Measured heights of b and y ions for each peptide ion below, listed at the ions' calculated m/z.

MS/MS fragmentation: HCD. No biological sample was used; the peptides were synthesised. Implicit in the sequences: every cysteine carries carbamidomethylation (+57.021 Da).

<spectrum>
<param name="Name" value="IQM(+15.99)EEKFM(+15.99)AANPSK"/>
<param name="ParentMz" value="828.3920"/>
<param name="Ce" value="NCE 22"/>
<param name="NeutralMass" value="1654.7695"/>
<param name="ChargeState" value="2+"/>
<mz>242.150 331.198 389.185 445.241 516.278 518.228 587.315 647.271 663.297 707.821 711.823 734.350 755.339 771.850 775.365 881.419 922.434 1009.514 1138.556 1140.506 1211.543 1325.586 1414.634</mz>
<i>0.21 1.00 0.07 0.36 0.15 0.11 0.12 0.21 0.13 0.64 0.07 0.17 0.20 0.32 0.13 0.26 0.14 0.25 0.13 0.09 0.22 0.66 0.14</i>
<label>"b(2)" "y(3)" "b(3)" "y(4)" "y(5)" "b(4)" "y(6)" "b(5)" "b(11)^2" "y(12)^2" "b(12)^2" "y(7)" "b(13)^2" "y(13)^2" "b(6)" "y(8)" "b(7)" "y(9)" "y(10)" "b(9)" "b(10)" "b(11)" "y(12)"</label>
</spectrum>

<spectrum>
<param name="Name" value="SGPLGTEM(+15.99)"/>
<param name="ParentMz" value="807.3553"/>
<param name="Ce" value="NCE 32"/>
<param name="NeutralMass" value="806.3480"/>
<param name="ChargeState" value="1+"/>
<mz>166.053 242.114 295.096 355.198 396.144 412.219 453.165 513.267 566.249 642.309 663.302 720.323</mz>
<i>0.95 1.00 0.46 0.25 0.35 0.27 0.40 0.17 0.10 0.13 0.92 0.10</i>
<label>"y(1)" "b(3)" "y(2)" "b(4)" "y(3)" "b(5)" "y(4)" "b(6)" "y(5)" "b(7)" "y(6)" "y(7)"</label>
</spectrum>

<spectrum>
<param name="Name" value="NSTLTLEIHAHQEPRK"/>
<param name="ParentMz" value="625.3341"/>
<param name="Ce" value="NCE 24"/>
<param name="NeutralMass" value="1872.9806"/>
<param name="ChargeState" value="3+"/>
<mz>147.113 202.082 303.130 400.267 416.214 433.236 501.765 558.307 622.828 679.370 729.894 786.436 794.427 836.960 880.476 1002.523</mz>
<i>0.08 0.30 0.08 0.08 0.03 0.03 0.07 0.23 0.23 0.32 1.00 0.74 0.03 0.83 0.11 0.02</i>
<label>"y(1)" "b(2)" "b(3)" "y(3)" "b(4)" "y(7)^2" "y(8)^2" "y(9)^2" "y(10)^2" "y(11)^2" "y(12)^2" "y(13)^2" "y(6)" "y(14)^2" "y(15)^2" "y(8)"</label>
</spectrum>

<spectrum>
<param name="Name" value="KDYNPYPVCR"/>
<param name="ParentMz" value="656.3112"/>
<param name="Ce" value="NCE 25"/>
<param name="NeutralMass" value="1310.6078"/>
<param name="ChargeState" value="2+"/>
<mz>175.119 244.129 335.150 396.197 407.193 453.219 521.235 531.271 618.288 694.334 781.352 791.387 905.430 977.473 1068.493 1183.520</mz>
<i>0.12 0.10 0.02 0.04 0.12 0.01 0.12 0.27 0.03 0.08 0.09 1.00 0.18 0.02 0.22 0.23</i>
<label>"y(1)" "b(2)" "y(2)" "y(6)^2" "b(3)" "y(7)^2" "b(4)" "y(4)" "b(5)" "y(5)" "b(6)" "y(6)" "y(7)" "b(8)" "y(8)" "y(9)"</label>
</spectrum>

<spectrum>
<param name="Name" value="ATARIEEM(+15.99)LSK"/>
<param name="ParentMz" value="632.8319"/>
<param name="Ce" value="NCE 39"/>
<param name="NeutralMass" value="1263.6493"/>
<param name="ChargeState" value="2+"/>
<mz>147.113 173.092 234.145 321.682 347.229 386.203 400.230 459.721 494.264 513.314 642.357 771.400 918.435 1031.519 1118.551</mz>
<i>0.36 0.14 0.61 0.02 0.08 0.06 0.15 0.03 0.02 0.05 0.31 1.00 0.34 0.03 0.03</i>
<label>"y(1)" "b(2)" "y(2)" "b(6)^2" "y(3)" "b(7)^2" "b(4)" "b(8)^2" "y(4)" "b(5)" "b(6)" "b(7)" "b(8)" "b(9)" "b(10)"</label>
</spectrum>

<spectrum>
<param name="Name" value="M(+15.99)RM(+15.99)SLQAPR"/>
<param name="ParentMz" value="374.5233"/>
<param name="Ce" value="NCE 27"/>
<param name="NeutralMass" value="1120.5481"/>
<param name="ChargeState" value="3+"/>
<mz>136.589 172.108 175.119 226.093 269.609 272.172 304.144 326.151 343.209 390.181 451.179 471.267 538.211 584.352 651.295 671.383 779.354</mz>
<i>0.04 0.02 0.13 0.06 0.17 0.20 0.04 0.01 0.40 0.02 0.07 1.00 0.55 0.03 0.11 0.01 0.01</i>
<label>"y(2)^2" "y(3)^2" "y(1)" "b(3)^2" "b(4)^2" "y(2)" "b(2)" "b(5)^2" "y(3)" "b(6)^2" "b(3)" "y(4)" "b(4)" "y(5)" "b(5)" "y(6)" "b(6)"</label>
</spectrum>

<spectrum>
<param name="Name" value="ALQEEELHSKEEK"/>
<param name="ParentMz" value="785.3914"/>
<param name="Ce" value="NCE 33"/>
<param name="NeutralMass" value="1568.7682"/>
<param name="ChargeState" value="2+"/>
<mz>147.113 185.128 276.155 313.187 405.198 442.230 533.293 564.780 571.272 620.325 629.302 647.817 693.331 700.315 712.339 749.873 757.384 813.399 870.468 950.458 999.511 1037.490 1128.553 1165.585 1257.596 1294.627 1385.654 1423.670</mz>
<i>0.39 0.56 0.56 0.50 0.28 0.22 0.33 0.11 0.11 1.00 0.28 0.11 0.78 0.28 0.22 0.44 0.94 0.11 0.56 0.28 0.44 0.17 0.67 0.17 0.94 0.17 0.28 0.17</i>
<label>"y(1)" "b(2)" "y(2)" "b(3)" "y(3)" "b(4)" "y(4)" "y(9)^2" "b(5)" "y(5)" "y(10)^2" "b(11)^2" "y(11)^2" "b(6)" "b(12)^2" "y(12)^2" "y(6)" "b(7)" "y(7)" "b(8)" "y(8)" "b(9)" "y(9)" "b(10)" "y(10)" "b(11)" "y(11)" "b(12)"</label>
</spectrum>

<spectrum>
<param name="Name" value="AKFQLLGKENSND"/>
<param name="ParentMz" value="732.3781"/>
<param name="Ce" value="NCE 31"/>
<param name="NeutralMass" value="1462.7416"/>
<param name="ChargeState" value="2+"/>
<mz>200.139 248.088 347.208 475.266 588.350 632.812 665.859 696.859 706.300 763.322 876.406 886.551 989.490 1117.548 1129.636 1264.617</mz>
<i>0.93 0.21 0.43 0.22 0.21 0.12 0.11 0.13 0.18 1.00 0.98 0.09 0.56 0.13 0.09 0.46</i>
<label>"b(2)" "y(2)" "b(3)" "b(4)" "b(5)" "y(11)^2" "b(12)^2" "y(12)^2" "y(6)" "y(7)" "y(8)" "b(8)" "y(9)" "y(10)" "b(10)" "y(11)"</label>
</spectrum>

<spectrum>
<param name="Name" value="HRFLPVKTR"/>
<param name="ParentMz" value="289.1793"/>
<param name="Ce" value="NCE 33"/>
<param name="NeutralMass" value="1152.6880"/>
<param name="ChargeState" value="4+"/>
<mz>147.587 175.119 221.121 276.167 277.664 294.167 326.190 404.262 441.236 503.330 554.320 600.383</mz>
<i>0.16 0.77 0.45 1.00 0.60 0.50 0.12 0.49 0.40 0.07 0.76 0.04</i>
<label>"b(2)^2" "y(1)" "b(3)^2" "y(2)" "b(4)^2" "b(2)" "b(5)^2" "y(3)" "b(3)" "y(4)" "b(4)" "y(5)"</label>
</spectrum>

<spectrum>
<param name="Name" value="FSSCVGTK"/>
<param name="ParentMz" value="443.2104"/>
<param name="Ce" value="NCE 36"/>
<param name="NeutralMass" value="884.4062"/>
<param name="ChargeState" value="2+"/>
<mz>147.113 235.108 248.160 305.182 404.250 564.281 651.313 738.345</mz>
<i>0.28 0.15 0.25 1.00 0.49 0.27 0.62 0.79</i>
<label>"y(1)" "b(2)" "y(2)" "y(3)" "y(4)" "y(5)" "y(6)" "y(7)"</label>
</spectrum>